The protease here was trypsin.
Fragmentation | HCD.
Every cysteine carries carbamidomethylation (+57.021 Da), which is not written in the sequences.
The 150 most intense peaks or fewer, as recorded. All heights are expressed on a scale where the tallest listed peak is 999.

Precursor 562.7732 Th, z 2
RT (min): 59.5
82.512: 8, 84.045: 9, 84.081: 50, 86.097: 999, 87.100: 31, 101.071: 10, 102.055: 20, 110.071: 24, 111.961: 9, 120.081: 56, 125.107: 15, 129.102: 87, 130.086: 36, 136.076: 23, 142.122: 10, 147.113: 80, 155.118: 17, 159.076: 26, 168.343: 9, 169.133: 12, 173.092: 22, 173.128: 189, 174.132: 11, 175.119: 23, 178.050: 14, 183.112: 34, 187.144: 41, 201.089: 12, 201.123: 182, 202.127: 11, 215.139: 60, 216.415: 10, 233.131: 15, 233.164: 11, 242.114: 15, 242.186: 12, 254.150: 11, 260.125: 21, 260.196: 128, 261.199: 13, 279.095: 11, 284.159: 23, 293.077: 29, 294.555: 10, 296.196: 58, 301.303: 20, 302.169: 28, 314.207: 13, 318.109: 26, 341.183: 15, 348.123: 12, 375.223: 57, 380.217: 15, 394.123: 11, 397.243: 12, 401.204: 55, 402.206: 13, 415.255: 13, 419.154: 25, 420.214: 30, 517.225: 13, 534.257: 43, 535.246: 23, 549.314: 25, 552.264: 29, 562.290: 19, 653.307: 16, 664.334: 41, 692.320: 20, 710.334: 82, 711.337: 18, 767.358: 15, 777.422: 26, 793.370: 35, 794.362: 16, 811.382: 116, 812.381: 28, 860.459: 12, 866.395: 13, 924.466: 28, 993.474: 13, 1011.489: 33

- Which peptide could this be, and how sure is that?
  #1 AEM[Oxidation]IDFNIR, probability 0.95

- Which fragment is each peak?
  84.045  imm(E-H2O)
86.097  imm(L/I)
87.100  imm(L/I) 13C
102.055  imm(E)
120.081  imm(F)
173.092  a2
175.119  y1
201.089  b2
348.123  b3
380.217  y6-H2O^2
549.314  y4
664.334  y5
777.422  y6
860.459  y7-CH4SO
924.466  y7